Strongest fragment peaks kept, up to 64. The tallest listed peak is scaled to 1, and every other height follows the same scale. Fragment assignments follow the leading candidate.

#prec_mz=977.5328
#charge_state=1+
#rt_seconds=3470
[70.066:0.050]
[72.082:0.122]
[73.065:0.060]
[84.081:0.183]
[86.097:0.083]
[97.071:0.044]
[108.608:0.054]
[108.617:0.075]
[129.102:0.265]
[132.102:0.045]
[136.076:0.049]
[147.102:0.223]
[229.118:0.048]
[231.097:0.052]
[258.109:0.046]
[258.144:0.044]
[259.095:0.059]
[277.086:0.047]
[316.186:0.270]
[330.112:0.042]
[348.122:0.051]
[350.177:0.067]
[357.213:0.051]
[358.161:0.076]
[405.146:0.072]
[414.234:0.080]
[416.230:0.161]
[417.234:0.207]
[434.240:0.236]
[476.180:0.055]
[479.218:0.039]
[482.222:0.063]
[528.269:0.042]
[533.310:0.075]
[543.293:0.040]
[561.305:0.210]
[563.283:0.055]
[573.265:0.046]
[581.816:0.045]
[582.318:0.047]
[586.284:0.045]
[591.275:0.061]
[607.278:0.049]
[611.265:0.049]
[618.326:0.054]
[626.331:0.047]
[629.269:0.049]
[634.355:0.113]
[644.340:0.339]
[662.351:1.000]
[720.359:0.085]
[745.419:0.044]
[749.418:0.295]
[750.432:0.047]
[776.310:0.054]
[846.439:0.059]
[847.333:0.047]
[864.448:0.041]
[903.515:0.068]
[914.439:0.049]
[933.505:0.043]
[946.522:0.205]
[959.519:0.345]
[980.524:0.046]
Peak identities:
132.102: y1+
316.186: y3+
417.234: y4+
749.418: y7+
229.118: b2+
357.213: b3+
414.234: b4+
561.305: b5+
662.351: b6+
846.439: b8+
543.293: b5-H2O+
644.340: b6-H2O+
533.310: a5+
634.355: a6+
959.519: p-H2O+
258.144: int. EK
434.240: int. KGFT
70.066: imm. P
72.082: imm. V
84.081: imm. K-NH3
86.097: imm. L/I
Candidate sequences:
  VEKGFTPSL | 99%
Mods: none; Calculated monoisotopic mass: 976.5229 Da; Source protein: Long-chain-fatty-acid--CoA ligase 5 (ACSL5, Q9ULC5); Position in protein: 198-206; Protein's organism: Homo sapiens; Residues the ladder does not order: V1-E2, P7-S8
Probably co-isolated: EEIGAEM[Oxidation]AL [z=1] - y3+ 350.177, y4+ 479.218, y6+ 607.278, y7+ 720.359, b7+ 776.310

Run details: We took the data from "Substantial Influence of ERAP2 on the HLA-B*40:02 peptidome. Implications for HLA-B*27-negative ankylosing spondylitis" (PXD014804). The material is from Homo sapiens. The sample: strain: HMy2.C1R transfected with HLA-B*40:02; material: B lymphoblastoid cells; extract: HLA class I-bound peptides (W6/32 immunoaffinity, acid elution). The workflow contained no protease digestion step. MS instrument: Q Exactive | fragmentation: HCD.